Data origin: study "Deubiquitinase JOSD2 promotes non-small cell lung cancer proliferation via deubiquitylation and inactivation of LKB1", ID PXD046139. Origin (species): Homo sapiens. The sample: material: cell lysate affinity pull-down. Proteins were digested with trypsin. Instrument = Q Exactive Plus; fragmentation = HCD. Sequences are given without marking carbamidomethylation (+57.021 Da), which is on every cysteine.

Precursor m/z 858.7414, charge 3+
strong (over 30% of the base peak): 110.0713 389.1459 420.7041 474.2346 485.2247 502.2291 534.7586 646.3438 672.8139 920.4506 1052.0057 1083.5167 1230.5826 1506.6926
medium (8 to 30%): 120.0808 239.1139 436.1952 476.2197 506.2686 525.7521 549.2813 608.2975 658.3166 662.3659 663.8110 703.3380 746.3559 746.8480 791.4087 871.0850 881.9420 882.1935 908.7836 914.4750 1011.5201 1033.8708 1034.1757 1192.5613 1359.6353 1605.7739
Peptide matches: {"HTTSYLHEVFEFYEEILTCR": "almost certain"}
Modified residues: only the fixed ones; Formula: C117H168N28O36S; Theoretical neutral mass: 2573.1897 Da; Precursor error: +4.9 ppm; Intensity explained: 62%; Bond coverage: 13 of 19; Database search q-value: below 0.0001; From protein: Transcription initiation factor TFIID subunit 2 (TAF2, Q6P1X5); Position in protein: 279-298; Protein's organism: Homo sapiens; Observed mass: 2573.202 Da; Residues whose order the peaks leave open: H1-T2, T3-L6, T18-R20
Fragment annotation: [(110.07, "imm H"), (485.22, "b8++"), (920.45, "y7"), (534.76, "b9++"), (672.81, "b11++"), (1083.52, "y8"), (1230.58, "y9"), (1506.69, "y11"), (420.70, "b7++"), (791.41, "y6"), (120.08, "imm F"), (239.11, "b2"), (476.22, "b8-H2O++"), (746.36, "b12++"), (1359.64, "y10"), (549.28, "y4"), (436.20, "y3"), (662.37, "y5"), (703.34, "b6"), (525.75, "b9-H2O++"), (663.81, "b11-H2O++"), (608.30, "b10++"), (1605.77, "y12")]